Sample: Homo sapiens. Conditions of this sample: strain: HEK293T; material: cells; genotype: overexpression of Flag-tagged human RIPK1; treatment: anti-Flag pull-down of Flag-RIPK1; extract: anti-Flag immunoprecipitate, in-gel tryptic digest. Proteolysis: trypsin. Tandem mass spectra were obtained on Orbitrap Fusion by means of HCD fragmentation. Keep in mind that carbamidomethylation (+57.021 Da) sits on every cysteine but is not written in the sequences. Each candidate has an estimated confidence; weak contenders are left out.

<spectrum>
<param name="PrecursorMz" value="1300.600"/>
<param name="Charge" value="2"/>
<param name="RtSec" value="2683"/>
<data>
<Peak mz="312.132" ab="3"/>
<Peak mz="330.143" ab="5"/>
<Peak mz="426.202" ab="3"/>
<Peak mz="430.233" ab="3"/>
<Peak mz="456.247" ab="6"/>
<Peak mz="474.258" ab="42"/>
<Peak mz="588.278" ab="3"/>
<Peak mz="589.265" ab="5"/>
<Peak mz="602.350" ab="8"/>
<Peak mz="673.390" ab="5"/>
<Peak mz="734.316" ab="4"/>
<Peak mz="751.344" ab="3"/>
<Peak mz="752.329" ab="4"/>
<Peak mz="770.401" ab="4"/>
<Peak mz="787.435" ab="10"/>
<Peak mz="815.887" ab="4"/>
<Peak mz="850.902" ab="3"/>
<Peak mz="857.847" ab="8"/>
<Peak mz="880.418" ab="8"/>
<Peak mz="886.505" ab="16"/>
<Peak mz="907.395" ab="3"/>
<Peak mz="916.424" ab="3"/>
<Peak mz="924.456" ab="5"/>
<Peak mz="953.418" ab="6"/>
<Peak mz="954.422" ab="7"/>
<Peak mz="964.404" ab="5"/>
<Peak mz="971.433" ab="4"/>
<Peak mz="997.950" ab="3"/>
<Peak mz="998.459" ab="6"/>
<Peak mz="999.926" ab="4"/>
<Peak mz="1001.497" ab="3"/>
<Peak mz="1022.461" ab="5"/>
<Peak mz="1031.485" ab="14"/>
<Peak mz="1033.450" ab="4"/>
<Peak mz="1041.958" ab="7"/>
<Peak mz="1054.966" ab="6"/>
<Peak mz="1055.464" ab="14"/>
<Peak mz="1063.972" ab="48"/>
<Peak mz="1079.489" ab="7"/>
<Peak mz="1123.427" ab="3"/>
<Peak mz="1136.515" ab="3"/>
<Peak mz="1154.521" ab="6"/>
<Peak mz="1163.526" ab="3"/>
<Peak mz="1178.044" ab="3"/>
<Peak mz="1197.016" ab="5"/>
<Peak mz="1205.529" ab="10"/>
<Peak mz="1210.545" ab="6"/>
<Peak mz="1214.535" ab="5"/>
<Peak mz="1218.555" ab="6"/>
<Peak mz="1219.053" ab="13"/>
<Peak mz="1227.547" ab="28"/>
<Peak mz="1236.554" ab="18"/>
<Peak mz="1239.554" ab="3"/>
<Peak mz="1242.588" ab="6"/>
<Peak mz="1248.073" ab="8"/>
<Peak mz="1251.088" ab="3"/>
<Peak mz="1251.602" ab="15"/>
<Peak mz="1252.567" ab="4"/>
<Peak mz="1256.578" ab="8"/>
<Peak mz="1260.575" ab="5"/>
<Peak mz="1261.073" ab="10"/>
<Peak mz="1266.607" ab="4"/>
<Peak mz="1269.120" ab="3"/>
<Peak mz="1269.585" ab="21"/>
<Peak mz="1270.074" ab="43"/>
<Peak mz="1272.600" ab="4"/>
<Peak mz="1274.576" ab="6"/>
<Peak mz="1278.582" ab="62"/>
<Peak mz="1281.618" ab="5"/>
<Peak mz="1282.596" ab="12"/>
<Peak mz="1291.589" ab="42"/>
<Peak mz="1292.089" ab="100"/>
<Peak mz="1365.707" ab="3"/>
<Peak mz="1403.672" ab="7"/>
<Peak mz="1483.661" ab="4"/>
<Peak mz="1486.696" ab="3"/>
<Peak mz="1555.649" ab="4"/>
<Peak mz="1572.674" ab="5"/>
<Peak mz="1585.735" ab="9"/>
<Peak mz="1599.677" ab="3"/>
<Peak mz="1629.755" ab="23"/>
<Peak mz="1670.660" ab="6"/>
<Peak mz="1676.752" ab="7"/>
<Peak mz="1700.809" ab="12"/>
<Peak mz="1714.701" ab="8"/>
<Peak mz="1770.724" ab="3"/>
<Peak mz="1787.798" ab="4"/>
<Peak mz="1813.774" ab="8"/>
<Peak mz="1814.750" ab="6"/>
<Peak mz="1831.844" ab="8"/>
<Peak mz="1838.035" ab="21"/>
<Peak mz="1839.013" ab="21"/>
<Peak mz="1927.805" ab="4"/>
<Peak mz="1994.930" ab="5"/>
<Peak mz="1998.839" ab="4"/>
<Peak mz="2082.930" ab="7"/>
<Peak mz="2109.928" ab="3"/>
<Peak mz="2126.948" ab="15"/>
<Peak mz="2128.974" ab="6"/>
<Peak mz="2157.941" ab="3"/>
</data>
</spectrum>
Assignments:
| m/z | ion |
|---|---|
| 474.258 | y4 |
| 602.350 | y5 |
| 673.390 | y6 |
| 787.435 | y7 |
| 886.505 | y8 |
| 1266.607 | y11 |
| 1403.672 | y12 |
| 1629.755 | y14 |
| 1700.809 | y15 |
| 850.902 | y15^2 |
| 1831.844 | y16 |
| 916.424 | y16^2 |
| 997.950 | y17^2 |
| 1079.489 | y18^2 |
| 330.143 | b4 |
| 971.433 | b9 |
| 1714.701 | b15 |
| 857.847 | b15^2 |
| 1813.774 | b16 |
| 907.395 | b16^2 |
| 1927.805 | b17 |
| 964.404 | b17^2 |
| 1998.839 | b18 |
| 999.926 | b18^2 |
| 2126.948 | b19 |
| 1063.972 | b19^2 |
| 1227.547 | b22^2 |
| 456.247 | y4-H2O |
| 770.401 | y7-NH3 |
| 1022.461 | y9-NH3 |
| 1178.044 | y20-NH3^2 |
| 312.132 | b4-H2O |
| 426.202 | b5-NH3 |
| 588.278 | b6-H2O |
| 589.265 | b6-NH3 |
| 751.344 | b7-H2O |
| 752.329 | b7-NH3 |
| 953.418 | b9-H2O |
| 2109.928 | b19-NH3 |
| 1054.966 | b19-H2O^2 |
| 1055.464 | b19-NH3^2 |
| 1154.521 | b21-NH3^2 |
| 1218.555 | b22-H2O^2 |
| 1291.589 | precursor-H2O^2 |
| 1292.089 | precursor-NH3^2 |
| 954.422 | b9-H2O+i |
| 998.459 | y17^2+i |
| 1219.053 | b22-H2O^2+i |
First choice: NGGTLYYMAPEHLNDVNAKPTEK + a calcium ion in place of two protons (+37.947 Da) (site open) (confidence 90%)
Neutral mass: 2599.185 Da